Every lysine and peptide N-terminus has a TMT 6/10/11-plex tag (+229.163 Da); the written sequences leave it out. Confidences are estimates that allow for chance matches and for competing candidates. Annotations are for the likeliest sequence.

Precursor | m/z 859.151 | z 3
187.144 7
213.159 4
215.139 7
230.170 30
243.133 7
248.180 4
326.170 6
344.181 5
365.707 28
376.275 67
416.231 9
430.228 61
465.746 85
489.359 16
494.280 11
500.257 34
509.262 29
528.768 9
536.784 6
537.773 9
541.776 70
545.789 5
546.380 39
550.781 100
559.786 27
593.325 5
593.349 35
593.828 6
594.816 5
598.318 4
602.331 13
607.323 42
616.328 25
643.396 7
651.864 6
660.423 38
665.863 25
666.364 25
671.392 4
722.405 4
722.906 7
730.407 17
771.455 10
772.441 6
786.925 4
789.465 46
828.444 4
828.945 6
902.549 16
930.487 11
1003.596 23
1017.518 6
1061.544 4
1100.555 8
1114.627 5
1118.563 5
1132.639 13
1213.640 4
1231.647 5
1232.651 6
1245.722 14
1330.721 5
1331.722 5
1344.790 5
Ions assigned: int. TL-CO 187.14, int. LV 213.16, int. TL 215.14, tag ion 230.17, int. LE 243.13, int. LET-H2O 326.17, int. LET 344.18, b4^2+ 365.71, y1 376.28, b5^2+ 430.23, b6^2+ 465.75, y2 489.36, b2 494.28, b7-H2O^2+ 500.26, b7^2+ 509.26, y3 546.38, b8-H2O^2+ 550.78, b8^2+ 559.79, b3 593.35, b9-H2O^2+ 607.32, b9^2+ 616.33, y4-NH3 643.40, y4 660.42, b10^2+ 665.86, b10^2+ M+1 666.36, b11^2+ 722.41, b11^2+ M+1 722.91, b4 730.41, y5-H2O 771.46, y5-NH3 772.44, b12^2+ 786.93, y5 789.47, b13-H2O^2+ 828.44, b13-H2O^2+ M+1 828.95, y6 902.55, b6 930.49, y7 1003.60, b7 1017.52, b8-H2O 1100.56, y8-H2O 1114.63, b8 1118.56, y8 1132.64, b9-H2O 1213.64, b9 1231.65, b9 M+1 1232.65, y9 1245.72, b10 1330.72, b10 M+1 1331.72, y10 1344.79
Peptide call: TYVHEASTLVLETIENGIK
ID confidence: 99%
Modifications: only the fixed ones
Formula: C110[13C]8H193N25[15N]2O36
Calculated mass: 2574.4311 Da
Explained intensity: 86%
Cleavages seen: 17 of 18
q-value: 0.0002

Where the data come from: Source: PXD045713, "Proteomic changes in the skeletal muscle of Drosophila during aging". Sample species: Drosophila melanogaster. Experimental condition: run type: fraction series; strain: w1118; material: thorax (skeletal muscle), male; mixed conditions: age 1 week and 8 weeks; fraction: 1. Peptides were produced with trypsin as the protease. Spectra were acquired by HCD fragmentation; the instrument was Orbitrap Fusion.